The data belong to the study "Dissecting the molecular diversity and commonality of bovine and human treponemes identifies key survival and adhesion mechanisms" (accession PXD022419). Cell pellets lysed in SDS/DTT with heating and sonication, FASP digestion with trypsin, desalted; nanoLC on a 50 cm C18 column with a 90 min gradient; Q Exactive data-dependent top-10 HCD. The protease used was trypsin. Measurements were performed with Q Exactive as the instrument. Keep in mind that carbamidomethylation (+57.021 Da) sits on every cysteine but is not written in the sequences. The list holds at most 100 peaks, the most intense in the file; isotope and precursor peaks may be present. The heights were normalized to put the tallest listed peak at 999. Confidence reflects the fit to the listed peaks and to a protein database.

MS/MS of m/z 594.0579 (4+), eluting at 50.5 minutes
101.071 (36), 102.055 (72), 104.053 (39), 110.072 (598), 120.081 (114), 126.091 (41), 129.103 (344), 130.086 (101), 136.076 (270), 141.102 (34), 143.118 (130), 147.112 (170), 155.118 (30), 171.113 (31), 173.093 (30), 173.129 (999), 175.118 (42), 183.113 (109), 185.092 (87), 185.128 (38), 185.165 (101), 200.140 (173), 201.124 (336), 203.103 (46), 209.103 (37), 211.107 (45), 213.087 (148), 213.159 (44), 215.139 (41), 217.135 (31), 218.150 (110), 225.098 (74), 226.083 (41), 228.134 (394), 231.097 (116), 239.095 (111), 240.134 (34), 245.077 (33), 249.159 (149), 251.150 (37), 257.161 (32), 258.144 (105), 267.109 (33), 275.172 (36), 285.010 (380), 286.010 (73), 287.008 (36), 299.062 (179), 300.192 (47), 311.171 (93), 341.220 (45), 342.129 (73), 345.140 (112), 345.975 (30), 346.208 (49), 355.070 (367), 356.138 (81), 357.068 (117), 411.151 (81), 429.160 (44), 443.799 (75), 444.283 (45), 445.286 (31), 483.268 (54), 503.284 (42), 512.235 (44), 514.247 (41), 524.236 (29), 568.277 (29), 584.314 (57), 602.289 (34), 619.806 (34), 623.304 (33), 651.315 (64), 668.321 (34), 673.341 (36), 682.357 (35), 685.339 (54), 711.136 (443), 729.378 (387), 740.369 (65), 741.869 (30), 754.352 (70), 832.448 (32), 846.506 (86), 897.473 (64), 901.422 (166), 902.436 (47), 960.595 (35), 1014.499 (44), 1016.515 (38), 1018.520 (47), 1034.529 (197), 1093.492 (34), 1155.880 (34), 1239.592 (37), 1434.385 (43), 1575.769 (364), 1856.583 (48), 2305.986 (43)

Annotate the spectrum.
* 101.071 = Imm-Q
* 102.055 = Imm-E
* 110.072 = Imm-H
* 129.103 = y1-H2O
* 130.086 = y1-NH3
* 147.112 = y1
* 200.140 = a2
* 211.107 = b2-NH3
* 228.134 = b2
* 257.161 = y2-H2O
* 258.144 = y2-NH3
* 275.172 = y2
* 341.220 = b3
* 342.129 = internal-PDE
* 345.140 = internal-TEN
* 346.208 = y3
* 429.160 = internal-PDES
* 483.268 = y4
* 584.314 = y5
* 668.321 = b6-NH3
* 673.341 = y12-H2O++
* 682.357 = y12++
* 685.339 = b6
* 897.473 = y8
* 1014.499 = b18++
* 1016.515 = y9-H2O
* 1034.529 = y9
* 1575.769 = y14

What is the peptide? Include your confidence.
1) INITENIPDESIHEAITHAQK (99%)

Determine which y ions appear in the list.
y1, y2, y3, y4, y5, y8, y9, y12 and y14.

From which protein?
DUF342 domain-containing protein (FUT82_06145, A0A0B7GQR1, Treponema phagedenis), residues 325 to 345.

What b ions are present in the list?
b2, b3, b6 and b18.

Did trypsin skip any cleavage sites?
Zero missed sites.